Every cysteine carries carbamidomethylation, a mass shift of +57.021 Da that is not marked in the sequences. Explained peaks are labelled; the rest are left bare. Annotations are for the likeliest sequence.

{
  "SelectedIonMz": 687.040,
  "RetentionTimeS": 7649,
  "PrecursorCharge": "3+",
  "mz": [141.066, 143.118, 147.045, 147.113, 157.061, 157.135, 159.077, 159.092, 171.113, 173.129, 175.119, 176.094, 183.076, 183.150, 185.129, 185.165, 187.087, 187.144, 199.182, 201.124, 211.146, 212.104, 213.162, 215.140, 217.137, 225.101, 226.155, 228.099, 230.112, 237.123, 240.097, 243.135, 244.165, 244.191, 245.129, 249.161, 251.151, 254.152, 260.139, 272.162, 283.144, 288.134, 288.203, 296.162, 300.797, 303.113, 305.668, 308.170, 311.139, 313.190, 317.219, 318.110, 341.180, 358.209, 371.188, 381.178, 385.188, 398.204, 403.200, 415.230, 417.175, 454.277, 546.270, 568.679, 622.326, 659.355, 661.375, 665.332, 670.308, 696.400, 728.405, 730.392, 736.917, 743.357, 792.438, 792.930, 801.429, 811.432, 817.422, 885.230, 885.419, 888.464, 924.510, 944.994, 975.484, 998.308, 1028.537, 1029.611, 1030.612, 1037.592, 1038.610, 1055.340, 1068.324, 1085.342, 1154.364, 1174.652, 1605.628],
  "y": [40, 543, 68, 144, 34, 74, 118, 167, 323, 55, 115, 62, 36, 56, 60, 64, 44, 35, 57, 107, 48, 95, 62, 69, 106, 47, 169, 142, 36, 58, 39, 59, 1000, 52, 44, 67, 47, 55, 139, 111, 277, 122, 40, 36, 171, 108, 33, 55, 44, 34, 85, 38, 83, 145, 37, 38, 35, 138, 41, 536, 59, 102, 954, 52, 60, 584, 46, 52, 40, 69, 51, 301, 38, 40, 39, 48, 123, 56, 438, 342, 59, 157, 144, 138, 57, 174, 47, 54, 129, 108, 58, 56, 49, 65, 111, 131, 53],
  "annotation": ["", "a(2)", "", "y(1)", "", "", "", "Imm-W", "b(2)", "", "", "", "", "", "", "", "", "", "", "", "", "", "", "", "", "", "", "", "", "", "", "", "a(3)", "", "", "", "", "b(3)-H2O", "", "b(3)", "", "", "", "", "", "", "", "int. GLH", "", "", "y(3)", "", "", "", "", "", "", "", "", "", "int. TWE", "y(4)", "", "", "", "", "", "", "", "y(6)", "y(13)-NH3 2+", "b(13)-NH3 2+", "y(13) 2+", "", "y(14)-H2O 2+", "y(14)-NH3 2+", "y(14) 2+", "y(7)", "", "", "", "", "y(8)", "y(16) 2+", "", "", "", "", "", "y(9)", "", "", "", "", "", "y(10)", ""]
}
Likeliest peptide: AVTWEQGLHILDLEHGLK, 99%
Chemical formula: C94H147N25O27
Theoretical neutral mass: 2058.0898 Da
Bond coverage: 12 of 17
Observed mass: 2058.098 Da

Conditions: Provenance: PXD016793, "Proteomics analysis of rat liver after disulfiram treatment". Sample source (organism): Rattus norvegicus. The sample: strain: Sprague-Dawley; material: liver; treatment: none (standard diet alone); dose: 0 mg/kg body weight; medium: standard diet; time: 12 weeks. Digestion of the proteins employed trypsin. Fragmentation was carried out by HCD, with Q Exactive as the instrument.